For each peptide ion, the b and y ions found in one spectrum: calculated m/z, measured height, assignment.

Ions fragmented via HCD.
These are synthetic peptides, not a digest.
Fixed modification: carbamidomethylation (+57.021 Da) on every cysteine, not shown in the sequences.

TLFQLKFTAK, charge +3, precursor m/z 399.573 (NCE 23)
147.113 / 53 y1
215.139 / 100 b2
218.150 / 14 y2
319.198 / 11 y3
418.255 / 43 y7++
466.266 / 32 y4
491.790 / 999 y8++
548.332 / 240 y9++
594.361 / 31 y5
707.445 / 142 y6
835.504 / 29 y7

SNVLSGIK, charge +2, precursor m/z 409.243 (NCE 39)
147.113 / 716 y1
202.082 / 999 b2
260.197 / 202 y2
301.151 / 57 b3
317.218 / 298 y3
404.250 / 881 y4
414.235 / 17 b4
517.334 / 403 y5
616.403 / 170 y6
730.446 / 16 y7

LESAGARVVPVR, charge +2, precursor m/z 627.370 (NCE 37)
175.119 / 999 y1
243.134 / 274 b2
330.166 / 64 b3
371.240 / 210 y3
427.272 / 36 y8++
462.791 / 60 y9++
470.309 / 66 y4
506.307 / 461 y10++
569.377 / 145 y5
685.363 / 84 b7
784.431 / 85 b8
883.500 / 236 b9
1079.621 / 166 b11

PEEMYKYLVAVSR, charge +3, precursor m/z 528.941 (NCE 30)
175.119 / 70 y1
216.632 / 6 y4++
227.103 / 267 b2
262.151 / 76 y2
266.166 / 29 y5++
322.708 / 14 y6++
356.145 / 229 b3
361.219 / 193 y3
389.676 / 20 b6++
404.240 / 15 y7++
432.257 / 871 y4
468.287 / 55 y8++
471.207 / 196 b7++
487.186 / 188 b4
527.749 / 158 b8++
531.325 / 999 y5
549.819 / 36 y9++
577.284 / 28 b9++
612.802 / 9 b10++
615.339 / 72 y10++
644.409 / 519 y6
650.249 / 170 b5
679.860 / 231 y11++
744.382 / 270 y12++
778.344 / 111 b6
807.472 / 327 y7
935.567 / 55 y8
941.407 / 61 b7
1054.491 / 34 b8
1098.631 / 26 y9
1153.560 / 5 b9

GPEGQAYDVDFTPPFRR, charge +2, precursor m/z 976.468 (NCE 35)
155.081 / 493 b2
175.119 / 999 y1
284.124 / 635 b3
341.146 / 232 b4
469.204 / 276 b5
540.241 / 313 b6
567.806 / 726 y9++
575.341 / 101 y4
625.320 / 49 y10++
672.394 / 718 y5
703.305 / 181 b7
706.852 / 115 y11++
742.370 / 186 y12++
773.442 / 99 y6
806.399 / 82 y13++
818.332 / 380 b8
834.910 / 996 y14++
889.413 / 59 b16++
899.431 / 145 y15++
917.400 / 73 b9
920.510 / 997 y7
947.958 / 92 y16++
1032.427 / 310 b10
1035.537 / 165 y8
1134.605 / 590 y9
1249.632 / 146 y10
1412.696 / 72 y11
1483.733 / 88 y12
1777.818 / 73 b16